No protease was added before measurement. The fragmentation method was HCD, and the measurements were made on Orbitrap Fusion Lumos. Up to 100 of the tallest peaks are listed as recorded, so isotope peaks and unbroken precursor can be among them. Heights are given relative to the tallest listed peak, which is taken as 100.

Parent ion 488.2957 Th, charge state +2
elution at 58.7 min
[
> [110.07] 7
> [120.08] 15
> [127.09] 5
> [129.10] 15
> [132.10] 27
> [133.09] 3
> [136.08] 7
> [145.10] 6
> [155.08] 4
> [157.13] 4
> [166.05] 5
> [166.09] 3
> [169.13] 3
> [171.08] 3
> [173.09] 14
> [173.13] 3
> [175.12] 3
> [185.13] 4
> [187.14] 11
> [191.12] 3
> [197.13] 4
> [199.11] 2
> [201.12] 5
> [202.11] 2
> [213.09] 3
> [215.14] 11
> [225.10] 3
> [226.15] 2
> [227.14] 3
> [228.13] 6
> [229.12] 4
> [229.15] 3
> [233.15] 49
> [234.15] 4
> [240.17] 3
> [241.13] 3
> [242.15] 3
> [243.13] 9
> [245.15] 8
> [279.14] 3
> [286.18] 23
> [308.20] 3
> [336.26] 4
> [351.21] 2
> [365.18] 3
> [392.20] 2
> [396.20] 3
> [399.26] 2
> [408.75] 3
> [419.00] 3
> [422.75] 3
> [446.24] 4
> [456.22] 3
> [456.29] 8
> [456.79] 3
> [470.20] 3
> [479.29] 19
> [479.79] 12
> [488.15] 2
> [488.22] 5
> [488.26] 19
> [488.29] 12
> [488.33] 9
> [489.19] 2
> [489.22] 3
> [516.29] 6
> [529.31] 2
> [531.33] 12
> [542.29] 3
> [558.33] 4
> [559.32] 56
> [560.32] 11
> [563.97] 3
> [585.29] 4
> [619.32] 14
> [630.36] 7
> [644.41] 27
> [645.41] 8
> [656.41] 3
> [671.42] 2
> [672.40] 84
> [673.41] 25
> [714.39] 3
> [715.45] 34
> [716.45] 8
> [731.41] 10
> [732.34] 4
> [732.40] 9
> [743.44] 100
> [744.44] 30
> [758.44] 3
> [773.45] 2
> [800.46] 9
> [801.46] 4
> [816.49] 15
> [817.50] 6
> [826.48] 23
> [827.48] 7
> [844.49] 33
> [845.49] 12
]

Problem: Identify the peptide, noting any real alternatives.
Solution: TRTSIIATI
Reliability: very high, 99%
Competing matches: none

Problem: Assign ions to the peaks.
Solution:
132.10: y1
233.15: y2
446.24: b4
559.32: b5
672.40: b6
743.44: b7
844.49: b8
422.75: b8^2
215.14: y2-H2O
286.18: y3-H2O
399.26: y4-H2O
241.13: b2-NH3
542.29: b5-NH3
826.48: b8-H2O
531.33: a5
644.41: a6
715.45: a7
816.49: a8
479.29: p-H2O^2
488.29: p^2
145.10: int. AT-CO
155.08: int. AT-H2O
157.13: int. IA-CO
173.09: int. AT
173.13: int. SI-CO
185.13: int. IA
201.12: int. SI
234.15: y2 isotope
479.79: p-H2O^2 isotope
560.32: b5 isotope
645.41: a6 isotope
673.41: b6 isotope
716.45: a7 isotope
744.44: b7 isotope
817.50: a8 isotope
827.48: b8-H2O isotope
845.49: b8 isotope